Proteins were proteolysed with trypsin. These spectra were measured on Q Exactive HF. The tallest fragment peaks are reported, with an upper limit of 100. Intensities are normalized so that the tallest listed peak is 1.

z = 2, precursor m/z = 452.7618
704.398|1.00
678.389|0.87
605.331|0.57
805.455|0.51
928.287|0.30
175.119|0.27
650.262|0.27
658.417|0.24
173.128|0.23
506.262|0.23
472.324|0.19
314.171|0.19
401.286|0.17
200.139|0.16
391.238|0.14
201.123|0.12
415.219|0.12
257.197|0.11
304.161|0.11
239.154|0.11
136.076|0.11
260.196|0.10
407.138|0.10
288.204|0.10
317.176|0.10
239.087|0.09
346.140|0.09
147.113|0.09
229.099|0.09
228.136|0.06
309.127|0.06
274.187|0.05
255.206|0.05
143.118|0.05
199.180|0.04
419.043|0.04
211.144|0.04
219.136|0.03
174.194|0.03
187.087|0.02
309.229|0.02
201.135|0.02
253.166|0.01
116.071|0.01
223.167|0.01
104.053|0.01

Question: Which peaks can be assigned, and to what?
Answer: 147.113 -> y1; 260.196 -> y2; 391.238 -> y3; 506.262 -> y4; 605.331 -> y5; 704.398 -> y6; 201.123 -> b2; 173.128 -> a2; 314.171 -> internal VVD; 346.140 -> internal VDM; 415.219 -> internal TVVD; 104.053 -> M immonium

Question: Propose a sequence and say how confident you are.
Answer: VTVVDMLK
Confidence: 99%

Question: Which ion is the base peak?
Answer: The ion y6 accounts for m/z 704.398: the last 6 residues (VVDMLK), charge 1+.

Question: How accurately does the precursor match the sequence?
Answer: m/z (calc) = 452.7622; error = -1.0 ppm.

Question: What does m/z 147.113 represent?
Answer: You are looking at y1 at m/z 147.113, which corresponds to the last residue (K), charge 1+.

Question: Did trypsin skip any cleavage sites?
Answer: No missed cleavages.